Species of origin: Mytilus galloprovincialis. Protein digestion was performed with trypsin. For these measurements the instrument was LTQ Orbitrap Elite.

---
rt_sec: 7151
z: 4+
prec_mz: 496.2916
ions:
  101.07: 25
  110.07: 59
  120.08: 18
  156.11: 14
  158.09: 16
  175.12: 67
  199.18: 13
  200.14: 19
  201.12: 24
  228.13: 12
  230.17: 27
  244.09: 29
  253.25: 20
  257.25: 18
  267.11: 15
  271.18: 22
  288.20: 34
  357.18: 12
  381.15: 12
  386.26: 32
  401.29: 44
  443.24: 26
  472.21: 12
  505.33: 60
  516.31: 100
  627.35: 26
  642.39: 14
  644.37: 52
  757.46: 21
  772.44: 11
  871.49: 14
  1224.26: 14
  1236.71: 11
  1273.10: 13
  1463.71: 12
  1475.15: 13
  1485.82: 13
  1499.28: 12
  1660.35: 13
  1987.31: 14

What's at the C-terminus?
Arginine (R).

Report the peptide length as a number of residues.
It has 14 residues.

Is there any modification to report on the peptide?
Yes, report a TMT 6/10/11-plex tag on K2.

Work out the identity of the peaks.
175.12 = y1 +R; 288.20 = y2 +L; 401.29 = y3 +I; 516.31 = y4 +D; 644.37 = y5 +Q; 757.46 = y6 +I; 871.49 = y7 +N; 505.33 = b2 +FK[TMT6plex]; 642.39 = b3 +H; 443.24 = b5(2+) +EN; 158.09 = y1-17; 271.18 = y2-17; 627.35 = y5-17; 200.14 = int NI-28; 228.13 = int NI; 244.09 = int EN; 267.11 = int HE; 357.18 = int ENI; 381.15 = int HEN; 101.07 = imm Q; 110.07 = imm H; 120.08 = imm F; 230.17 = intact tag

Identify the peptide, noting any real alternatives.
FK[TMT6plex]HENIINIQDILR, probability 99%

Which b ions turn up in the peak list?
b2, b3 and b5.